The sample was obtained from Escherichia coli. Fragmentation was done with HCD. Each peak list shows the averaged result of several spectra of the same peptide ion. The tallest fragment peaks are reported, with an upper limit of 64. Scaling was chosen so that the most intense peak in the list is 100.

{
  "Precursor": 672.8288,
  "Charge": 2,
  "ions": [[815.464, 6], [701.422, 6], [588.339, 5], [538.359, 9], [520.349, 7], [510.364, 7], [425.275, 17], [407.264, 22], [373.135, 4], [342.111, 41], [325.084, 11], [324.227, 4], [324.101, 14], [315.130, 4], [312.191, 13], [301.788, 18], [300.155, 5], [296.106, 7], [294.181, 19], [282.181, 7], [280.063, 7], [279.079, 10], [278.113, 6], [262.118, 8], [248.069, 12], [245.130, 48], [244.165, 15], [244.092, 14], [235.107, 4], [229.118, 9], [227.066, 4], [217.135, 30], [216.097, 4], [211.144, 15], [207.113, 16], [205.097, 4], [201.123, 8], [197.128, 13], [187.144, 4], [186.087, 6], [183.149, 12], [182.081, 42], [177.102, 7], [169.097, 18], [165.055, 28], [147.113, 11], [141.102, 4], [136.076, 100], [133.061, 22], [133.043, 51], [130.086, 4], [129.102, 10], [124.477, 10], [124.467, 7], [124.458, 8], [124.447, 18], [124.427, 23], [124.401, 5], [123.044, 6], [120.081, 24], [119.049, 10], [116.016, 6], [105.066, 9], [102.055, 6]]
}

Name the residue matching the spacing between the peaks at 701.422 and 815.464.
The two peaks differ by 114.042; this matches asparagine (N), residue mass 114.043.

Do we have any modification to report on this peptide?
The answer is yes: carbamidomethylation on C10.

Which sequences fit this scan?
LPLTIYNTSC(+57.02)Y
Confidence in the match: 99%

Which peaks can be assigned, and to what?
* 136.08 = imm Y
* 133.04 = imm C(cam)
* 182.08 = y1
* 342.11 = y2
* 407.26 = b4-H2O
* 294.18 = int. PLT-H2O
* 425.28 = b4
* 211.14 = b2
* 324.10 = y2-H2O
* 312.19 = int. PLT
* 183.15 = a2
* 538.36 = b5
* 520.35 = b5-H2O
* 510.36 = a5
* 815.46 = b7
* 701.42 = b6
* 588.34 = int. PLTIY
* 324.23 = b3

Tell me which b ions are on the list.
b2, b3, b4, b5, b6 and b7.

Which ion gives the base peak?
The signal at m/z 136.076 is annotated imm Y: the immonium ion of tyrosine.

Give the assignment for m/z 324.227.
m/z 324.227 is assigned as b3, that is, the first 3 residues (LPL), charge 1+.

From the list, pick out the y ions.
y1 and y2.